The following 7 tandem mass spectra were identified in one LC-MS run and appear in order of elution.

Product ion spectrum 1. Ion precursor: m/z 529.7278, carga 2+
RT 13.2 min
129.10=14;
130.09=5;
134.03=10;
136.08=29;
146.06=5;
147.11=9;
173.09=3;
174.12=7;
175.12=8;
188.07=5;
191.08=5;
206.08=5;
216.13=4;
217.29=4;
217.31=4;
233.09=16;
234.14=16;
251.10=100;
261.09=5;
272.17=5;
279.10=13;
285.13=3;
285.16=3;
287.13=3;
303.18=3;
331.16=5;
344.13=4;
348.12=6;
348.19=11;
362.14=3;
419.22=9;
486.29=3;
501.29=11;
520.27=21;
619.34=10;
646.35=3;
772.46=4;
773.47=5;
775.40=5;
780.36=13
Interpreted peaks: 251.10 (a2), 136.08 (imm(Y)), 520.27 (y5), 234.14 (y2), 129.10 (y1-H2O), 279.10 (b2), 780.36 (y7), 348.19 (y3), 619.34 (y6), 419.22 (y4), 147.11 (y1), 331.16 (y3-NH3), 261.09 (b2-H2O), 130.09 (y1-NH3), 344.13 (internal C[+58.0055]VT-H2O), 216.13 (y2-H2O), 287.13 (internal TAN), 362.14 (internal C[+58.0055]VT), 173.09 (internal TA)
Proposed peptide: DYC[+58.0055]VTANSK (0.90)
Source protein: L-lactate dehydrogenase A chain (Ldha, P06151)
Taxon: Mus musculus

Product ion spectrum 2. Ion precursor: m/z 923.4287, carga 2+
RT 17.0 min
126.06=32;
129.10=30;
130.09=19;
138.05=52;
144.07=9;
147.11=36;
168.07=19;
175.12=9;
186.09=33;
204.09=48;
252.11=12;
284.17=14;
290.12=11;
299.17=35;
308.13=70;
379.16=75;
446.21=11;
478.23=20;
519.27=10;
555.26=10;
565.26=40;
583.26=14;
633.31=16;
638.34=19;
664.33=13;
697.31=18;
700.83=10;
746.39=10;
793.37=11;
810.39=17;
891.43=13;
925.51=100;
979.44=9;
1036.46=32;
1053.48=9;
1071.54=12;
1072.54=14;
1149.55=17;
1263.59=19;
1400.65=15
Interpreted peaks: 379.16 (y3), 308.13 (y2), 565.26 (y5), 147.11 (y1), 299.17 (b3), 186.09 (b2), 1036.46 (y10), 129.10 (y1-H2O), 478.23 (y4), 130.09 (y1-NH3), 1263.59 (y12), 697.31 (b6), 1149.55 (y11), 810.39 (b7), 633.31 (b6-CH4SO), 1400.65 (y13), 583.26 (b5), 891.43 (precursor-CH4SO(2+)), 664.33 (y6), 252.11 (internal HN), 290.12 (y2-H2O), 793.37 (y7), 446.21 (b4), 746.39 (b7-CH4SO), 700.83 (y13(2+)), 519.27 (b5-CH4SO), 979.44 (y9), 1053.48 (b10)
Proposed peptide: ANLM[+15.9949]HNLGGEEVSVAC[+58.0055]K (0.90)
Source protein: Alpha-2-HS-glycoprotein (Ahsg, P29699)
Taxon: Mus musculus

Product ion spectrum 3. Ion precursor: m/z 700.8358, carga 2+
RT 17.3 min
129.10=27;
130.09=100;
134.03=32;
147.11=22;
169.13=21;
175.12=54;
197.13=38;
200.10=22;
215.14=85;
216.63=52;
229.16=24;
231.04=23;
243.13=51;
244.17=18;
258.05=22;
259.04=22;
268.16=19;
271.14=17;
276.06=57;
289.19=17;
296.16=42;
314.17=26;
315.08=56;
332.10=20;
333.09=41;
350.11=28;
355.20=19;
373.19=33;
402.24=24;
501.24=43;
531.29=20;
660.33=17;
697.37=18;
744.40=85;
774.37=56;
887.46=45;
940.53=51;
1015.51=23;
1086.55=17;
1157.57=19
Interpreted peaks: 130.09 (y1-NH3), 744.40 (y6), 276.06 (b2), 315.08 (b3-H2O), 940.53 (y8), 501.24 (internal PFQQ), 333.09 (b3), 373.19 (internal PFQ), 134.03 (a1), 129.10 (y1-H2O), 147.11 (y1), 258.05 (b2-H2O), 259.04 (b2-NH3), 355.20 (y3-NH3), 244.17 (y2), 697.37 (internal PVPFQQ)
Proposed peptide: C[+58.0055]NGQPVPFQQPK (0.90)
Source protein: Lymphocyte-specific helicase (Hells, Q60848)
Taxon: Mus musculus

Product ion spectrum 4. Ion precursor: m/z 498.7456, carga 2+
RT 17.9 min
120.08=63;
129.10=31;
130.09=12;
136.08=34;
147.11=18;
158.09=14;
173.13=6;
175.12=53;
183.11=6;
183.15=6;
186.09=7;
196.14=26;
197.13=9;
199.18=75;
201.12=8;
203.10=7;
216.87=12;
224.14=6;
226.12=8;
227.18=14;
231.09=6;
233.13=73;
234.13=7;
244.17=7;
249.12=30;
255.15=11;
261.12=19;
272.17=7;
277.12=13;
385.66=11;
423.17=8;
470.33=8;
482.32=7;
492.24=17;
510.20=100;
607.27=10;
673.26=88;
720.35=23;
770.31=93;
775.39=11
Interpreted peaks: 510.20 (y4), 770.31 (y6), 673.26 (y5), 199.18 (a2), 233.13 (internal PY-CO), 175.12 (y1), 136.08 (imm(Y)), 261.12 (internal PY), 227.18 (b2), 158.09 (y1-NH3), 385.66 (y6(2+)), 423.17 (y3)
Proposed peptide: LLPYSSC[+58.0055]R (0.90)
Source protein: Inner nuclear membrane protein Man1 (Lemd3, Q9WU40)
Taxon: Mus musculus

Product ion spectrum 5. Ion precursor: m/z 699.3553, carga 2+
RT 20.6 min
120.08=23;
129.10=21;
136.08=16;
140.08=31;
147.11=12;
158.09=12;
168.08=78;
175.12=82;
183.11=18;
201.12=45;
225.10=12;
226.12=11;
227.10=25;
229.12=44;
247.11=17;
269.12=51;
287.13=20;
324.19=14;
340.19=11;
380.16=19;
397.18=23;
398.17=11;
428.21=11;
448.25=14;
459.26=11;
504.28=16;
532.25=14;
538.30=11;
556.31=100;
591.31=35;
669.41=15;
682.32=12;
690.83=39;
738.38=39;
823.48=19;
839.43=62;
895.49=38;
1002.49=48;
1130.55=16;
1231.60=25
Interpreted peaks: 556.31 (y6), 201.12 (a2), 229.12 (b2), 895.49 (y9), 591.31 (internal PELPPG), 129.10 (y1-H2O), 324.19 (b3-H2O), 448.25 (y9(2+)), 147.11 (y1), 538.30 (y6-H2O), 340.19 (internal PEL), 459.26 (y5)
Proposed peptide: EVLC[+58.0055]PELPPGSAK (0.90)

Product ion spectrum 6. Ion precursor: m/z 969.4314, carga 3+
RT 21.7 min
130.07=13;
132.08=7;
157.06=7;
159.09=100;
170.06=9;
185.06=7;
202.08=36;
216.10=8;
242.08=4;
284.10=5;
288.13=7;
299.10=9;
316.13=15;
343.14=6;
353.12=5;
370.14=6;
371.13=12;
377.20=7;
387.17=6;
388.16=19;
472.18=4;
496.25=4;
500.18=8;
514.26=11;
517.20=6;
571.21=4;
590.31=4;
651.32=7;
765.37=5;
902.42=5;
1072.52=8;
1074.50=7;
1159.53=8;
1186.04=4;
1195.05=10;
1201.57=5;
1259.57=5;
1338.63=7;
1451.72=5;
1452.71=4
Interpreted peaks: 159.09 (imm(W)), 202.08 (b2), 388.16 (b3), 316.13 (internal WE), 371.13 (b3-NH3), 514.26 (y4), 1072.52 (y9), 500.18 (b4-NH3), 377.20 (y3), 1074.50 (y18(2+)), 1338.63 (y11), 651.32 (y5), 288.13 (internal WE-CO), 185.06 (b2-NH3), 387.17 (internal WEA), 517.20 (b4), 765.37 (y6), 902.42 (y7), 1451.72 (y12), 1201.57 (y10), 496.25 (y4-H2O), 571.21 (b5-NH3)
Proposed peptide: SNWEAGNTFTC[+58.0055]SVLHEGLHNHHTEK (0.90)

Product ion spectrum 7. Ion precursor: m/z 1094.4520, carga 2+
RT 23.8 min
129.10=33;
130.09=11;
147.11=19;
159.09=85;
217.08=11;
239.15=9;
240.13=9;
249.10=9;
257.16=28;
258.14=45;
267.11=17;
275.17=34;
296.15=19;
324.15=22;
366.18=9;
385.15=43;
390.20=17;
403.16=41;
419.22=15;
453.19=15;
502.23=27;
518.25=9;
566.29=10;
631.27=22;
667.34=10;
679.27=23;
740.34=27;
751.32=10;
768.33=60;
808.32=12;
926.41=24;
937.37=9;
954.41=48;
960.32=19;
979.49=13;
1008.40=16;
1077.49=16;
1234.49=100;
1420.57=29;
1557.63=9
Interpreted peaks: 1234.49 (y10), 159.09 (imm(W)), 768.33 (b6), 954.41 (b7), 258.14 (y2-NH3), 385.15 (b3-H2O), 403.16 (b3), 275.17 (y2), 129.10 (y1-H2O), 1420.57 (y11), 257.16 (y2-H2O), 502.23 (b4), 740.34 (a6), 926.41 (a7), 679.27 (y5), 631.27 (b5), 324.15 (internal HW), 147.11 (y1), 296.15 (internal HW-CO), 390.20 (y3), 267.11 (internal EH), 1008.40 (y8), 453.19 (internal EHW), 808.32 (y6), 130.09 (y1-NH3), 217.08 (b2), 366.18 (internal VEH), 249.10 (internal EH-H2O), 1557.63 (y12), 518.25 (y4)
Proposed peptide: DTWVEHWPEAEEC[+58.0055]QDQK (0.90)
Source protein: Complement C3 (C3, P01027)
Taxon: Mus musculus

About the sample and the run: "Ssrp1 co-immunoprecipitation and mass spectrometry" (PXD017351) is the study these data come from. Sample: Mus musculus. Anti-HA magnetic bead immunoprecipitation from cell lysates, SDS elution, SDS-PAGE, digestion and labelling; EASY-nLC 1200 coupled to Q Exactive HF-X; searched with Proteome Discoverer 2.2. Sample conditions: strain: E14 embryonic stem cells; material: cells; treatment: bait: 3HA-Ssrp1; extract: anti-HA immunoprecipitation. Cleavage enzyme: trypsin. Fragmentation method: HCD.